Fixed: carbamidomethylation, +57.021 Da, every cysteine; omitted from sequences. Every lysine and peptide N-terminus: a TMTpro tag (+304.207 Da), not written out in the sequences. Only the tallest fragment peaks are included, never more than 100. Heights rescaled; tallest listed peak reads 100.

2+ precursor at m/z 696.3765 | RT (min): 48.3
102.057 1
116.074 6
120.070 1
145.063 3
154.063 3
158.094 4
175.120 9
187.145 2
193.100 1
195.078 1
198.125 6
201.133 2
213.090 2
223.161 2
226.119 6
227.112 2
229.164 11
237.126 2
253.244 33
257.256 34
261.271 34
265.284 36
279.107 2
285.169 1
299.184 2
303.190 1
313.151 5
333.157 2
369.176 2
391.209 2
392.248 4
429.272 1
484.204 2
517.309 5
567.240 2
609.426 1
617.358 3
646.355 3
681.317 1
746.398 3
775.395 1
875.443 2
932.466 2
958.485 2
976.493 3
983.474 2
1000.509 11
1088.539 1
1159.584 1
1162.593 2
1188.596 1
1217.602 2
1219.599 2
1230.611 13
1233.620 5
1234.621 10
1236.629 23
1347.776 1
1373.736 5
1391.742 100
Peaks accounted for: 175.120 is y1+ +R; 517.309 is y4+ +TLQ; 646.355 is y5+ +E; 775.395 is y6+ +E; 1000.509 is y8+ +PQ; 392.248 is b1+ +S; 617.358 is b3+ +PQ; 746.398 is b4+ +E; 875.443 is b5+ +E; 976.493 is b6+ +T; 158.094 is y1-NH3+; 285.169 is y2-H2O+; 983.474 is y8-NH3+; 958.485 is b6-H2O+; 1391.742 is parent+
Assignment: SPQEETLQR
Probability correct: 90%
Modified residues: only the fixed ones
Formula: C52[13C]7H99N15[15N]2O21
Precursor error: +0.5 ppm
Share of listed intensity explained: 35%
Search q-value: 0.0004
Protein match: Rho guanine nucleotide exchange factor 2 (Arhgef2, G3HGA3)
Position in protein: 778-786
Protein's organism: Cricetulus griseus

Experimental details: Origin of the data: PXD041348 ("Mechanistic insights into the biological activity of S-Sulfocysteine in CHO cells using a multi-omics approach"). Source species: Cricetulus griseus. The peptides come from proteins digested with trypsin. Measured on timsTOF Pro.